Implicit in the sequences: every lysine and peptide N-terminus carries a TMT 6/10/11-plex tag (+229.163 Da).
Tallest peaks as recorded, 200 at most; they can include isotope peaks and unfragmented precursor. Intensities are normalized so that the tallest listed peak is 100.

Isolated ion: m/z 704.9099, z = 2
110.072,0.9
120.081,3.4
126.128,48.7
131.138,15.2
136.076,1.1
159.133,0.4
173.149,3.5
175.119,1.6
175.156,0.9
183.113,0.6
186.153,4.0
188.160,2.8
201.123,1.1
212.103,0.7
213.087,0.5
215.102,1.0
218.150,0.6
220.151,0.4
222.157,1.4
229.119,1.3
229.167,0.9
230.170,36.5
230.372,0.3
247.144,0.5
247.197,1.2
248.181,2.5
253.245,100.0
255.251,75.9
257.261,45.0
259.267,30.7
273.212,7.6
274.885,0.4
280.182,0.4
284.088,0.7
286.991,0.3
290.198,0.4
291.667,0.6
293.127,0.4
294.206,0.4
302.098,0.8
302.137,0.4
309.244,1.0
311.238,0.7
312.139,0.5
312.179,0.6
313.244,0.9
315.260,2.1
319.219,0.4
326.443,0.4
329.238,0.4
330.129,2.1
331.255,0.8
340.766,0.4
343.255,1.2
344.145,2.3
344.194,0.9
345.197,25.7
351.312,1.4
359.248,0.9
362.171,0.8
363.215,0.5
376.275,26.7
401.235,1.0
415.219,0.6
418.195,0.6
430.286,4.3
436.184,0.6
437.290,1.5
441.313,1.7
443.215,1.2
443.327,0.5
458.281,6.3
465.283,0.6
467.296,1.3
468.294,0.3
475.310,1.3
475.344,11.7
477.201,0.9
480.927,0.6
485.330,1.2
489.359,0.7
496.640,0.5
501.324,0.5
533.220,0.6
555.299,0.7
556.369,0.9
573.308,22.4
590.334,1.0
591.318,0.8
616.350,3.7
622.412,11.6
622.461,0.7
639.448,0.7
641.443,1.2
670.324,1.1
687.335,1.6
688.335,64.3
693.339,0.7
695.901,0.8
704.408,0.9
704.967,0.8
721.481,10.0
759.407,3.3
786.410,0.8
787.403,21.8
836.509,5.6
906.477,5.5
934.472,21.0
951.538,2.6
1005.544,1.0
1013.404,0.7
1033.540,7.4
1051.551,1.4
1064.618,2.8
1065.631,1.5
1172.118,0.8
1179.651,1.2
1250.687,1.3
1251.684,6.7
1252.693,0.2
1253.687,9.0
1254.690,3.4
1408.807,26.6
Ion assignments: 120.081: Imm-F, 126.128: reporter, 131.138: reporter, 230.170: tag ion, 330.129: internal DDV, 344.145: internal LDD, 345.197: b_1+, 359.248: y_1-NH3+, 362.171: internal DVF, 376.275: y_1+, 430.286: a_2+, 443.215: internal LDDV, 458.281: b_2+, 475.344: y_2+, 477.201: internal DDVF, 555.299: b_3-H2O+, 573.308: b_3+, 622.412: y_3+, 670.324: b_4-H2O+, 688.335: b_4+, 695.901: p-H2O++, 721.481: y_4+, 759.407: a_5+, 787.403: b_5+, 836.509: y_5+, 906.477: a_6+, 934.472: b_6+, 951.538: y_6+, 1005.544: a_7+, 1033.540: b_7+, 1064.618: y_7+, 1065.631: y_7+ M+1, 1408.807: p+
Plausible peptides:
#1 DLDDVFVK (confidence 99%)
Calculated monoisotopic mass: 1407.8015 Da; Precursor mass error: +2.6 ppm; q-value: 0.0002; Protein match: peptidylprolyl isomerase (KIW84_046116, A0A9D4XQM5); Residues: 173-180; Taxon: Pisum sativum

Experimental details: Sample organism: Lathyrus oleraceus subsp. oleraceus. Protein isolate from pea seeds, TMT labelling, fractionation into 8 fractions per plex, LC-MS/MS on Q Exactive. Conditions of this sample: material: seed protein isolate. The digest was prepared with trypsin. Mass spectrometer: Q Exactive.